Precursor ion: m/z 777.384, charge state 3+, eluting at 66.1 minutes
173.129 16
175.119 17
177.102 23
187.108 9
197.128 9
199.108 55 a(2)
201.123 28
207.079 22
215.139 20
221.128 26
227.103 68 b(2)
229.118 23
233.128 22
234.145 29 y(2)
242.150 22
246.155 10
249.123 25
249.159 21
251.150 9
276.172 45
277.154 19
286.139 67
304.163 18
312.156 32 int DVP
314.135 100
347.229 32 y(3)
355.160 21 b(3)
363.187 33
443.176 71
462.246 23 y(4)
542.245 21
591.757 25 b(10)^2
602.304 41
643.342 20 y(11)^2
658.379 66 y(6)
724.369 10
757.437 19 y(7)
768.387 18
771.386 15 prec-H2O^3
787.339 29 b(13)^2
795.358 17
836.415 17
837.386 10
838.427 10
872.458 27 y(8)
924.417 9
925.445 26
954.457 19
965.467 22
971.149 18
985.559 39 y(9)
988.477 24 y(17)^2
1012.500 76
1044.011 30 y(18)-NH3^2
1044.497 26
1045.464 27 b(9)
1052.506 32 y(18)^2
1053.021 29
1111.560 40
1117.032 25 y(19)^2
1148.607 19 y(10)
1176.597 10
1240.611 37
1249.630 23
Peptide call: PEQNSNFLDHYLDVPVDLSK
Certainty: near certain, 99%
Other possibilities: none
Calculated monoisotopic mass: 2329.1226 Da
Intensity explained: 37%
Bond coverage: 12 of 19
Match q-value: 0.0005
Species: Psylliodes chrysocephalus
Observed mass: 2329.130 Da
Cleavage: one end was not made by the enzyme
Stretches of unproven order: N4-D9, P15-V16, S19-K20

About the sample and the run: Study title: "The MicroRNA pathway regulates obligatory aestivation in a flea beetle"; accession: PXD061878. Sample origin: Psylliodes chrysocephalus. Conditions of this sample: material: whole body, adult females (pool of 4). Digestion of the proteins employed trypsin. Instrument: Q Exactive, HCD.